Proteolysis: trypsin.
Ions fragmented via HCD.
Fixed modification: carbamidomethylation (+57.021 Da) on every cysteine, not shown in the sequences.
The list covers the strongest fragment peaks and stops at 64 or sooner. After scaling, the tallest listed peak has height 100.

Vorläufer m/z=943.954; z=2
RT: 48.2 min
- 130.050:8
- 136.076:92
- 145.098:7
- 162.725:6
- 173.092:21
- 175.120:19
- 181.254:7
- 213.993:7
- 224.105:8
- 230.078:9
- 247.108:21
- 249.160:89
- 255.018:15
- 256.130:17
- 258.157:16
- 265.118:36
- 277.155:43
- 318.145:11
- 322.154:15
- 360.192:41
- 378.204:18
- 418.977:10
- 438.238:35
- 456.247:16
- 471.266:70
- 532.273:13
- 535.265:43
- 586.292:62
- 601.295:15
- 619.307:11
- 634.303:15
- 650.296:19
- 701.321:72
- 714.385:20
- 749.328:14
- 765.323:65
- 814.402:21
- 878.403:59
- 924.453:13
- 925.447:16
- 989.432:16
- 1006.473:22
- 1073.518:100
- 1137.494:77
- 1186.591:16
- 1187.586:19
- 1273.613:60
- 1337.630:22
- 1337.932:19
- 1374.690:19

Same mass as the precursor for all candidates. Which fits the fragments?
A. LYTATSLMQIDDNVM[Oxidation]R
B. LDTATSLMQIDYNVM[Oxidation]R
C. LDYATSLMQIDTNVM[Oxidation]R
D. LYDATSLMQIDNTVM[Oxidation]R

Candidate A. The counts of b and y ions that match are 11 for A, 3 for B, 3 for C and 3 for D.

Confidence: 99%
Labelled peaks:
| m/z | ion |
|---|---|
| 136.076 | imm(Y) |
| 145.098 | int(TA-CO) |
| 173.092 | int(TA) |
| 175.120 | y1 |
| 230.078 | int(DN) |
| 247.108 | int(YT-H2O) |
| 249.160 | a2 |
| 258.157 | y2-CH4SO |
| 265.118 | int(YT) |
| 277.155 | b2 |
| 322.154 | y2 |
| 360.192 | b3-H2O |
| 378.204 | b3 |
| 471.266 | y4-CH4SO |
| 532.273 | b5-H2O |
| 535.265 | y4 |
| 619.307 | b6-H2O |
| 650.296 | y5 |
| 701.321 | y6-CH4SO |
| 765.323 | y6 |
| 878.403 | y7 |
| 989.432 | y8-NH3 |
| 1006.473 | y8 |
| 1137.494 | y9 |
| 1186.591 | y10-CH4SO |
| 1187.586 | y10-CH4SO iso1 |
| 1337.630 | y11 |